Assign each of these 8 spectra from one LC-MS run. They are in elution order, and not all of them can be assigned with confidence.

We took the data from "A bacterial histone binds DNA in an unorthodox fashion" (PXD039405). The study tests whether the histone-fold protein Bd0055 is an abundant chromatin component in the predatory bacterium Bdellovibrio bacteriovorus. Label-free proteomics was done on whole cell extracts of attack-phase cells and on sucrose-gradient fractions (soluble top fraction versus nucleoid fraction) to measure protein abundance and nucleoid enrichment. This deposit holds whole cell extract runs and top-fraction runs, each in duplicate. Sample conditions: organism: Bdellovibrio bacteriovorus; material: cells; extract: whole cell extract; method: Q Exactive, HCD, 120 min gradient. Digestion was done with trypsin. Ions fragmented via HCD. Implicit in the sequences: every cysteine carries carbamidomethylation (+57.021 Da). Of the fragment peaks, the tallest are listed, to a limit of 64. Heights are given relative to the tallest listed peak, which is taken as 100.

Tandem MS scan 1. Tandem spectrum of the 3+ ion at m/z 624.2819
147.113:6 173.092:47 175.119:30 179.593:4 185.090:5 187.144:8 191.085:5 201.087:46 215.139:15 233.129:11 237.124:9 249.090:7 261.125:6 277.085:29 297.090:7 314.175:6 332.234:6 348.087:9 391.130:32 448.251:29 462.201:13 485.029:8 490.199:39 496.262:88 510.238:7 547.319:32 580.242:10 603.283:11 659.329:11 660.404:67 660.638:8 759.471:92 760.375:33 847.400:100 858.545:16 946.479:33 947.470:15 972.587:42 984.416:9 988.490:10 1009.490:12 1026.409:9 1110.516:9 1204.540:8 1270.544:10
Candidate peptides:
* AEITGECYVSTYPSHR isolated at M+1 (0.90)
Elemental formula: C80H120N22O28S; Calculated mass: 1868.8363 Da; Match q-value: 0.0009; Protein match: Lipoprotein (B9G79_09185, A0A1Z3N8E2); Protein's organism: Bdellovibrio bacteriovorus; Precursor neutral mass: 1869.824 Da (M+1 peak)
Explained peaks:
147.113 6 ?
173.092 47 a2
175.119 30 y1
179.593 4 ?
185.090 5 ?
187.144 8 ?
191.085 5 ?
201.087 46 b2
215.139 15 ?
233.129 11 ?
237.124 9 ?
249.090 7 ?
261.125 6 ?
277.085 29 ?
297.090 7 ?
314.175 6 b3
332.234 6 ?
348.087 9 ?
391.130 32 ?
448.251 29 ?
462.201 13 ?
485.029 8 ?
490.199 39 ?
496.262 88 y4
510.238 7 ?
547.319 32 ?
580.242 10 ?
603.283 11 ?
659.329 11 y5
660.404 67 ?
660.638 8 ?
759.471 92 ?
760.375 33 y6
847.400 100 y7
858.545 16 ?
946.479 33 y8
947.470 15 ?
972.587 42 ?
984.416 9 ?
988.490 10 ?
1009.490 12 ?
1026.409 9 ?
1110.516 9 ?
1204.540 8 ?
1270.544 10 ?

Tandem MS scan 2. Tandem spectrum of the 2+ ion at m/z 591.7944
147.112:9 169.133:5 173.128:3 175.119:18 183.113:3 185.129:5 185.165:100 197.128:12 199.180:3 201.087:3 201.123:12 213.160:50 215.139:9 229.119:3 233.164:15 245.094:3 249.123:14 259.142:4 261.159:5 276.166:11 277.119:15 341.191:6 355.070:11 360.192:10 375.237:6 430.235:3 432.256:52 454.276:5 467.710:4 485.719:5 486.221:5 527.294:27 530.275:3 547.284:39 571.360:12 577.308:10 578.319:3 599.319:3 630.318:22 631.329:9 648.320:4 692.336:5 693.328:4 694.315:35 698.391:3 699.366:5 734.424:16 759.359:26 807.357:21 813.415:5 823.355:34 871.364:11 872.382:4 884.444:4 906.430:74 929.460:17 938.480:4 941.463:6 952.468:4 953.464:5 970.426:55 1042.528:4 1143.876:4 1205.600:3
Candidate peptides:
* VLFEM(ox)N(deam)GVTR (0.99)
Elemental formula: C51H83N13O17S; Calculated mass: 1181.5751 Da; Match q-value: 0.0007; Protein match: Large ribosomal subunit protein uL16 (rplP, Q6MJ21); Protein's organism: Bdellovibrio bacteriovorus; Precursor neutral mass: 1181.574 Da
Explained peaks:
147.112 9 ?
169.133 5 ?
173.128 3 internal-VT-28
175.119 18 y1
183.113 3 internal-VT-18
185.129 5 ?
185.165 100 a2
197.128 12 ?
199.180 3 ?
201.087 3 ?
201.123 12 internal-VT
213.160 50 b2
215.139 9 ?
229.119 3 ?
233.164 15 internal-LF-28
245.094 3 ?
249.123 14 internal-FE-28
259.142 4 y2-17
261.159 5 internal-LF
276.166 11 y2
277.119 15 internal-FE
341.191 6 ?
355.070 11 ?
360.192 10 ?
375.237 6 y3
430.235 3 ?
432.256 52 y4
454.276 5 ?
467.710 4 ?
485.719 5 y8^2
486.221 5 y8^2+i
527.294 27 ?
530.275 3 ?
547.284 39 y5
571.360 12 ?
577.308 10 ?
578.319 3 ?
599.319 3 ?
630.318 22 y6-64
631.329 9 ?
648.320 4 ?
692.336 5 ?
693.328 4 ?
694.315 35 y6
698.391 3 ?
699.366 5 ?
734.424 16 ?
759.359 26 y7-64
807.357 21 ?
813.415 5 ?
823.355 34 y7
871.364 11 ?
872.382 4 ?
884.444 4 ?
906.430 74 y8-64
929.460 17 ?
938.480 4 ?
941.463 6 ?
952.468 4 ?
953.464 5 ?
970.426 55 y8
1042.528 4 ?
1143.876 4 ?
1205.600 3 ?

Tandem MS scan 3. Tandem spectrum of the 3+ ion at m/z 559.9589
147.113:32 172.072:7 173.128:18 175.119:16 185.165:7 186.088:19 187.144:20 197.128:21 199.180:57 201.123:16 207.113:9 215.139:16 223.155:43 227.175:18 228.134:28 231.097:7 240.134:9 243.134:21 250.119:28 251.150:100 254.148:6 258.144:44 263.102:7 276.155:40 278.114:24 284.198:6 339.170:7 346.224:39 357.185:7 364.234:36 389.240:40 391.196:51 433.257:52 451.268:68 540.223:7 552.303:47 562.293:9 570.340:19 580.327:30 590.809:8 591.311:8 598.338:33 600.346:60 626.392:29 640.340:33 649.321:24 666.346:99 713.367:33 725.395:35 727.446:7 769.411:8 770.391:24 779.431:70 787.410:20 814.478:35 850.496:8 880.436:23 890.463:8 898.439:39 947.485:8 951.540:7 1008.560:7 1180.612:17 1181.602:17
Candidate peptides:
* HLLSFDGQINYLEK isolated at M+1 (0.99)
Elemental formula: C77H117N19O23; Calculated mass: 1675.8570 Da; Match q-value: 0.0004; Protein match: Putative esterase/lipase (Bd0737, Q6MPV3); Protein's organism: Bdellovibrio bacteriovorus; Precursor neutral mass: 1676.855 Da (M+1 peak)
Explained peaks:
147.113 32 y1
172.072 7 ?
173.128 18 internal-LS-28
175.119 16 ?
185.165 7 ?
186.088 19 internal-GQ
187.144 20 ?
197.128 21 ?
199.180 57 internal-LL-28
201.123 16 internal-LS
207.113 9 ?
215.139 16 internal-LE-28
223.155 43 a2
227.175 18 internal-LL
228.134 28 internal-IN
231.097 7 ?
240.134 9 ?
243.134 21 internal-LE
250.119 28 internal-NY-28
251.150 100 b2
254.148 6 ?
258.144 44 y2-18
263.102 7 internal-FD
276.155 40 y2
278.114 24 internal-NY
284.198 6 ?
339.170 7 ?
346.224 39 b3-18
357.185 7 b6^2
364.234 36 b3
389.240 40 y3
391.196 51 internal-INY
433.257 52 b4-18
451.268 68 b4
540.223 7 ?
552.303 47 y4
562.293 9 ?
570.340 19 a5
580.327 30 b5-18
590.809 8 ?
591.311 8 ?
598.338 33 b5
600.346 60 ?
626.392 29 ?
640.340 33 ?
649.321 24 y5-17
666.346 99 y5
713.367 33 b6
725.395 35 ?
727.446 7 ?
769.411 8 ?
770.391 24 b7
779.431 70 y6
787.410 20 ?
814.478 35 ?
850.496 8 ?
880.436 23 b8-18
890.463 8 y7-17
898.439 39 b8
947.485 8 y8-17
951.540 7 ?
1008.560 7 ?
1180.612 17 ?
1181.602 17 ?

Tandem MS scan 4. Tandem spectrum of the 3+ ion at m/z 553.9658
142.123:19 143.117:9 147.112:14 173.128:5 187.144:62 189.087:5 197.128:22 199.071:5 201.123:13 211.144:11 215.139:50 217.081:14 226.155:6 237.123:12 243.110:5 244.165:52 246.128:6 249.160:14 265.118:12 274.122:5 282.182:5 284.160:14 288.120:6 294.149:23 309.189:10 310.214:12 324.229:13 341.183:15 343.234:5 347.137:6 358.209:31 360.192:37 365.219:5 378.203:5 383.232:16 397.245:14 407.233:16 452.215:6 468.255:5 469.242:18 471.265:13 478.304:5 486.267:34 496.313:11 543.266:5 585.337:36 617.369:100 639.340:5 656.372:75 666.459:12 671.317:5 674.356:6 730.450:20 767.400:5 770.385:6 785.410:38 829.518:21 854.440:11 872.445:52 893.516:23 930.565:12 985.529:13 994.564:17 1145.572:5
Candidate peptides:
* ITLSVCLSEAVQNPK isolated at M+1 (0.99)
Elemental formula: C71H123N19O24S; Calculated mass: 1657.8709 Da; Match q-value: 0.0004; Protein match: Large ribosomal subunit protein uL5 (rplE, Q6MJ25); Protein's organism: Bdellovibrio bacteriovorus; Precursor neutral mass: 1658.876 Da (M+1 peak)
Explained peaks:
142.123 19 ?
143.117 9 ?
147.112 14 y1
173.128 5 internal-LS-28
187.144 62 a2
189.087 5 internal-SE-28
197.128 22 b2-18
199.071 5 internal-SE-18
201.123 13 internal-LS
211.144 11 ?
215.139 50 b2
217.081 14 internal-SE
226.155 6 y2-18
237.123 12 ?
243.110 5 internal-QN
244.165 52 y2
246.128 6 internal-CL-28
249.160 14 ?
265.118 12 ?
274.122 5 internal-CL
282.182 5 ?
284.160 14 ?
288.120 6 internal-SEA
294.149 23 ?
309.189 10 ?
310.214 12 b3-18
324.229 13 ?
341.183 15 y3-17
343.234 5 ?
347.137 6 internal-SVC
358.209 31 y3
360.192 37 ?
365.219 5 ?
378.203 5 ?
383.232 16 ?
397.245 14 b4-18
407.233 16 ?
452.215 6 ?
468.255 5 y4-18
469.242 18 y4-17
471.265 13 ?
478.304 5 ?
486.267 34 y4
496.313 11 b5-18
543.266 5 ?
585.337 36 y5
617.369 100 ?
639.340 5 y6-17
656.372 75 y6
666.459 12 ?
671.317 5 ?
674.356 6 b6
730.450 20 ?
767.400 5 y7-18
770.385 6 ?
785.410 38 y7
829.518 21 ?
854.440 11 y8-18
872.445 52 y8
893.516 23 ?
930.565 12 ?
985.529 13 y9
994.564 17 ?
1145.572 5 y10

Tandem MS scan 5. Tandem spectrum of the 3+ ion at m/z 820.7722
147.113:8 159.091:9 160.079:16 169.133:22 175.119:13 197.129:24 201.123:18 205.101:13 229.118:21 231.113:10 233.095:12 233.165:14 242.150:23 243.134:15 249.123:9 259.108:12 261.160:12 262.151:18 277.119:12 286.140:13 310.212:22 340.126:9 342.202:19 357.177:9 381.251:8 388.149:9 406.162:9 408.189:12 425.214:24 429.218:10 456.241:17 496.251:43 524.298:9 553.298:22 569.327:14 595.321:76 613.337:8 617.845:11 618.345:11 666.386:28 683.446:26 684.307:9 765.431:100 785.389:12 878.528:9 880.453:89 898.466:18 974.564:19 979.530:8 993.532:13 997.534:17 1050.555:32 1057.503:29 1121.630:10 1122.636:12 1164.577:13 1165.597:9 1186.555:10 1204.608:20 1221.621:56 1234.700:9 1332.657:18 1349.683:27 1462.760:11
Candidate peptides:
* MTPVLAGDLVIQGNGLDGIVAYSR isolated at M+1 (0.99)
Elemental formula: C108H179N29O34S; Calculated mass: 2458.2890 Da; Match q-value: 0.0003; Protein match: Pyrrolo-quinoline quinone repeat domain-containing protein (B9G79_08955, A0A1Z3N885); Protein's organism: Bdellovibrio bacteriovorus; Precursor neutral mass: 2459.295 Da (M+1 peak)
Explained peaks:
147.113 8 ?
159.091 9 ?
160.079 16 ?
169.133 22 internal-PV-28
175.119 13 y1
197.129 24 internal-PV
201.123 18 internal-DL-28
205.101 13 a2
229.118 21 internal-DL
231.113 10 ?
233.095 12 b2
233.165 14 ?
242.150 23 internal-IQ
243.134 15 ?
249.123 9 ?
259.108 12 ?
261.160 12 ?
262.151 18 y2
277.119 12 ?
286.140 13 internal-GDL
310.212 22 internal-PVL
340.126 9 ?
342.202 19 ?
357.177 9 internal-LAGD
381.251 8 internal-PVLA
388.149 9 ?
406.162 9 ?
408.189 12 y3-17
425.214 24 y3
429.218 10 b4
456.241 17 ?
496.251 43 y4
524.298 9 ?
553.298 22 internal-PVLAGD
569.327 14 ?
595.321 76 y5
613.337 8 b6
617.845 11 ?
618.345 11 ?
666.386 28 ?
683.446 26 ?
684.307 9 ?
765.431 100 y7
785.389 12 b8
878.528 9 ?
880.453 89 y8
898.466 18 b9
974.564 19 ?
979.530 8 b10-18
993.532 13 y9
997.534 17 b10
1050.555 32 y10
1057.503 29 ?
1121.630 10 ?
1122.636 12 ?
1164.577 13 ?
1165.597 9 ?
1186.555 10 ?
1204.608 20 ?
1221.621 56 y12
1234.700 9 ?
1332.657 18 y13-17
1349.683 27 y13
1462.760 11 y14

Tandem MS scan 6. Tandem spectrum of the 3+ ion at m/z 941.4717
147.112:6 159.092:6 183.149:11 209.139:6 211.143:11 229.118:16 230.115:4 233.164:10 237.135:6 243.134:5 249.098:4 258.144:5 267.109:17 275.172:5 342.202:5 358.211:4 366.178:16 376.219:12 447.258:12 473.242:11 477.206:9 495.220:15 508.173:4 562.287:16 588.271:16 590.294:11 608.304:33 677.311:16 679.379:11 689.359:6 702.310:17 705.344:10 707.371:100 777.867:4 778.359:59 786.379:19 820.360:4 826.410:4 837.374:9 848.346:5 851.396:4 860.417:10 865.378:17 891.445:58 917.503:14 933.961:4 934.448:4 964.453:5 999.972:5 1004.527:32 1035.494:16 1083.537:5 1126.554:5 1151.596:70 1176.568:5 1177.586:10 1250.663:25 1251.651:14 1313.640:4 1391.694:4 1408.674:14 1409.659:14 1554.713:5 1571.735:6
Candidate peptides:
* EHVELVPIFDDNYVFILTDDATQK isolated at M+1 (0.99)
Elemental formula: C129H193N29O42; Calculated mass: 2820.3858 Da; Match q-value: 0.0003; Protein match: Hydroxyacylglutathione hydrolase (gloB, Q6ML19); Protein's organism: Bdellovibrio bacteriovorus; Precursor neutral mass: 2821.393 Da (M+1 peak)
Explained peaks:
147.112 6 y1
159.092 6 ?
183.149 11 internal-PI-28
209.139 6 internal-HV-28
211.143 11 internal-PI
229.118 16 internal-VE
230.115 4 internal-TQ
233.164 10 ?
237.135 6 internal-HV
243.134 5 internal-EL
249.098 4 b2-18
258.144 5 y2-17
267.109 17 b2
275.172 5 y2
342.202 5 internal-VEL
358.211 4 y3-18
366.178 16 b3
376.219 12 y3
447.258 12 y4
473.242 11 internal-PIFD
477.206 9 b4-18
495.220 15 b4
508.173 4 ?
562.287 16 y5
588.271 16 internal-PIFDD
590.294 11 b5-18
608.304 33 b5
677.311 16 y6
679.379 11 a6
689.359 6 b6-18
702.310 17 internal-PIFDDN
705.344 10 ?
707.371 100 b6
777.867 4 b13-17^2
778.359 59 y7
786.379 19 b13^2
820.360 4 ?
826.410 4 ?
837.374 9 ?
848.346 5 ?
851.396 4 ?
860.417 10 ?
865.378 17 ?
891.445 58 y8
917.503 14 b8
933.961 4 ?
934.448 4 ?
964.453 5 ?
999.972 5 ?
1004.527 32 y9
1035.494 16 ?
1083.537 5 ?
1126.554 5 ?
1151.596 70 y10
1176.568 5 ?
1177.586 10 ?
1250.663 25 y11
1251.651 14 ?
1313.640 4 ?
1391.694 4 ?
1408.674 14 b12
1409.659 14 ?
1554.713 5 b13-17
1571.735 6 b13

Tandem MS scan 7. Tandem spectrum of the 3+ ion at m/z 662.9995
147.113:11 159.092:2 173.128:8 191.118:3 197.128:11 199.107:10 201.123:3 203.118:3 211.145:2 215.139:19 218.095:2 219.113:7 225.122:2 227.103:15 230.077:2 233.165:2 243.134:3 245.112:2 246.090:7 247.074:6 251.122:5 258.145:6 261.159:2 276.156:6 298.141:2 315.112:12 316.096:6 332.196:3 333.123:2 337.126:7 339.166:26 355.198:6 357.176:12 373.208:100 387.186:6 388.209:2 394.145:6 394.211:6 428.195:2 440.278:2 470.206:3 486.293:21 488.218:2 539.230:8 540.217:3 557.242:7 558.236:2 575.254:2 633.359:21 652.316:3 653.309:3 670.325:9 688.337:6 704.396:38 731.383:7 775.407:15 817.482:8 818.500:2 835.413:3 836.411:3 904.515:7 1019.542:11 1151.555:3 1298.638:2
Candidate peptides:
* EINMSLFMDSLAFLPEK isolated at M+2 (0.99)
Elemental formula: C90H141N19O27S2; Calculated mass: 1983.9686 Da; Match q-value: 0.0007; Protein match: Uncharacterized protein (B9G79_05615, A0A1Z3N6G4); Protein's organism: Bdellovibrio bacteriovorus; Precursor neutral mass: 1985.977 Da (M+2 peak)
Explained peaks:
147.113 11 y1
159.092 2 ?
173.128 8 internal-SL-28
191.118 3 internal-AF-28
197.128 11 ?
199.107 10 internal-PE-28
201.123 3 internal-SL
203.118 3 ?
211.145 2 internal-LP
215.139 19 a2
218.095 2 internal-NM-28
219.113 7 internal-AF
225.122 2 b2-18
227.103 15 internal-PE
230.077 2 ?
233.165 2 internal-LF-28
243.134 3 b2
245.112 2 ?
246.090 7 internal-NM
247.074 6 internal-MD
251.122 5 ?
258.145 6 y2-18
261.159 2 internal-LF
276.156 6 y2
298.141 2 ?
315.112 12 internal-NMS-18
316.096 6 ?
332.196 3 internal-LAF
333.123 2 internal-NMS
337.126 7 ?
339.166 26 b3-18
355.198 6 y3-18
357.176 12 b3
373.208 100 y3
387.186 6 internal-DSLA
388.209 2 ?
394.145 6 internal-FMD
394.211 6 ?
428.195 2 ?
440.278 2 ?
470.206 3 b4-18
486.293 21 y4
488.218 2 b4
539.230 8 ?
540.217 3 ?
557.242 7 b5-18
558.236 2 ?
575.254 2 b5
633.359 21 y5
652.316 3 ?
653.309 3 ?
670.325 9 b6-18
688.337 6 b6
704.396 38 y6
731.383 7 ?
775.407 15 ?
817.482 8 y7
818.500 2 ?
835.413 3 ?
836.411 3 ?
904.515 7 y8
1019.542 11 y9
1151.555 3 ?
1298.638 2 ?

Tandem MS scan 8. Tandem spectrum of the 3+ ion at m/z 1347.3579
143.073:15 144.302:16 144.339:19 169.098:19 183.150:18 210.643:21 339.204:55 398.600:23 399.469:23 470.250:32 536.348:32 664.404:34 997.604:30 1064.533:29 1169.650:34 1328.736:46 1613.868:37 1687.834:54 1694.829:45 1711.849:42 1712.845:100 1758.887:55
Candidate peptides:
* AHEGFNLVDATWGLTVPLQMVAGESSSATAYGLGAYIIK isolated at M+2 (0.55)
Precursor neutral mass: 4039.052 Da (M+2 peak)
Explained peaks:
143.073 15 ?
144.302 16 ?
144.339 19 ?
169.098 19 ?
183.150 18 ?
210.643 21 ?
339.204 55 internal-PLQ
398.600 23 ?
399.469 23 ?
470.250 32 ?
536.348 32 y4
664.404 34 y6
997.604 30 ?
1064.533 29 ?
1169.650 34 y11
1328.736 46 ?
1613.868 37 ?
1687.834 54 y17
1694.829 45 b16-17
1711.849 42 b16
1712.845 100 b16+i
1758.887 55 y18